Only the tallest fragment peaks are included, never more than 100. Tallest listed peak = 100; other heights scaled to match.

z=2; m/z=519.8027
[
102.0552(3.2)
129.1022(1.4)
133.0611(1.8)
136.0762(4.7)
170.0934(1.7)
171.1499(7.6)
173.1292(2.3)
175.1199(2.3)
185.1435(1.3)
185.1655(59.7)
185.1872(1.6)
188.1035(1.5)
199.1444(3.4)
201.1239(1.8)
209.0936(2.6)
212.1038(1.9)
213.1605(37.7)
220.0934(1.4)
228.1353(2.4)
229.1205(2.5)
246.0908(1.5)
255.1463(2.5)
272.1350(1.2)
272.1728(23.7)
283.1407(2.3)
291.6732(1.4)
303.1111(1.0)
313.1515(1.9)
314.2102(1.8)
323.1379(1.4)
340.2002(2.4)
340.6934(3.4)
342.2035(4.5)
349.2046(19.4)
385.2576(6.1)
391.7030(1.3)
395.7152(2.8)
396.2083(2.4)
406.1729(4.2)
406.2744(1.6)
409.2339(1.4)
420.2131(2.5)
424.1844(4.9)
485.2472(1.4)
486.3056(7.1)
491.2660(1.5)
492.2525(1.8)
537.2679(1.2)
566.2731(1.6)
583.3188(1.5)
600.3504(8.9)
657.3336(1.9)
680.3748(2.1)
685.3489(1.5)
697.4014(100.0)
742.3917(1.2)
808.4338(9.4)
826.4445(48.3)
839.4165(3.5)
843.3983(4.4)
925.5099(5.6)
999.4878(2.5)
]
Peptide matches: {"LVEPNTIPR": 0.99}
Formula: C46H79N13O14
Calculated mass: 1037.5869 Da
Stretches of unproven order: none
Fragment annotation: [(102.0552, "immonium E"), (175.1199, "y1"), (185.1655, "a2"), (201.1239, "internal VE-28"), (212.1038, "internal PN"), (213.1605, "b2"), (229.1205, "internal VE"), (255.1463, "y2-17"), (272.1728, "y2"), (291.6732, "y5-18^2"), (313.1515, "internal PNT"), (314.2102, "a3"), (340.2002, "y6-18^2"), (340.6934, "y6-17^2"), (342.2035, "b3"), (349.2046, "y6^2"), (385.2576, "y3"), (486.3056, "y4"), (583.3188, "y5-17"), (600.3504, "y5"), (680.3748, "y6-17"), (697.4014, "y6"), (808.4338, "y7-18"), (826.4445, "y7"), (925.5099, "y8")]
Likely co-fragmented peptide: VVINMGVGEATHNSK (3+, m/z 519.27): b2 199.1444, y4 485.2472, y6 657.3336, y8 843.3983, y10 999.4878

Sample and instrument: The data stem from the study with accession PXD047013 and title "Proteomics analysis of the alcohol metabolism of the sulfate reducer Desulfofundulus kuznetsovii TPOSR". Sample organism: Desulfofundulus sp. TPOSR. Recorded for this sample: strain: TPOSR (DSM 110707); genome: GCF_011393055.1; material: cells; treatment: lactate (20 mM) as electron donor; time: mid-exponential phase. Cleavage enzyme: trypsin. These are HCD spectra acquired on Orbitrap Exploris 480.